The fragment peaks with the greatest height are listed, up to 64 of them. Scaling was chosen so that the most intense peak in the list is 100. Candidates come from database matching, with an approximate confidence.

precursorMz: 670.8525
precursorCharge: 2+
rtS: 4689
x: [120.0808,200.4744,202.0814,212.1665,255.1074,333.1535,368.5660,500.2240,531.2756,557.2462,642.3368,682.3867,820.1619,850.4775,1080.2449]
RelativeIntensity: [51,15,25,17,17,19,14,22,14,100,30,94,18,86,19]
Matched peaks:
m/z 120.0808: immonium F
m/z 202.0814: NS internal
m/z 333.1535: b3
m/z 682.3867: y8
m/z 850.4775: y10
Proposed sequence: FANSAPAPPGGAVGK
Conf.: tentative, 60%

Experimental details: Source organism: Physcomitrium patens. Recorded for this sample: material: protonema; treatment: high light; time: 1 h; mixed genotypes: wild type background (plastid roGFP2 sensor line) and gr1 knockout. The proteins underwent trypsin digestion. These are HCD spectra acquired on Q Exactive.